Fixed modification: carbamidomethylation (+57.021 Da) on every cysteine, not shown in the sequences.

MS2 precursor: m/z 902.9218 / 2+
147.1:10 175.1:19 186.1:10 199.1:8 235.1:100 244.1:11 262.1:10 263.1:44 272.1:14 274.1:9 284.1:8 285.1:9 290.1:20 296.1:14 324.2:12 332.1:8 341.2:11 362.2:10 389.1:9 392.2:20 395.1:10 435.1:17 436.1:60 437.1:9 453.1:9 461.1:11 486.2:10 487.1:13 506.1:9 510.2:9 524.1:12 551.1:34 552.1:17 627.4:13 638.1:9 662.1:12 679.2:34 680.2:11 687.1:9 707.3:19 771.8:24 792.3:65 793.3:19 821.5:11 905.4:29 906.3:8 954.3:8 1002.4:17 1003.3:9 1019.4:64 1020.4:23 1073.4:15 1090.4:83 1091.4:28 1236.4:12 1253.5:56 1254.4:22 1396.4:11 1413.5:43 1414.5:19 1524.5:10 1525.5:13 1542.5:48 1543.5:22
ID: YVECYANILKDTCR
Assignment confidence: firm, 99%
Not ruled out: none
Modifications: only the fixed ones | Elemental formula: C77H121N21O25S2 | Calculated mass: 1803.8284 Da | Precursor error: +0.4 ppm | Residues whose order the peaks leave open: T12-R14
Peak annotations:
235.1 → a2+
1090.4 → y9+
792.3 → y6+
1019.4 → y8+
436.1 → y3+
1253.5 → y10+
1542.5 → y12+
263.1 → b2+
1413.5 → y11+
679.2 → y5+
551.1 → y4+
905.4 → y7+
1091.4 → y9+ 13C
771.8 → y12++
1020.4 → y8+ 13C
1543.5 → y12+ 13C
392.2 → b3+
707.3 → y11++
793.3 → y6+ 13C
1414.5 → y11+ 13C
552.1 → b4+
1002.4 → y8-NH3+
1073.4 → y9-NH3+
627.4 → y10++
1236.4 → b10-H2O+ or y10-NH3+
524.1 → a4+
662.1 → y5-NH3+
821.5 → y13++
680.2 → y5+ 13C
437.1 → y3+ 13C
1003.3 → y8-NH3+ 13C
687.1 → a5+
453.1 → y7++
510.2 → y8++
906.3 → y7+ 13C

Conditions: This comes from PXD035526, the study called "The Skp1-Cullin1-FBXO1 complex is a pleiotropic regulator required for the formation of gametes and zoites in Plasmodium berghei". Source species: Plasmodium berghei anka. The study examines the role of the SKP1/Cullin1/FBXO1 E3 ubiquitin ligase complex across Plasmodium berghei development. These runs are anti-HA co-immunoprecipitations of HA-tagged complex components (for example RBX1, SKP1, FBXO1, FBXL2, CDPK1) from purified gametocytes or ookinetes, compared with untagged wild-type controls, to identify interacting proteins. Low-resolution MS/MS; allow 0.5 m/z on fragment masses.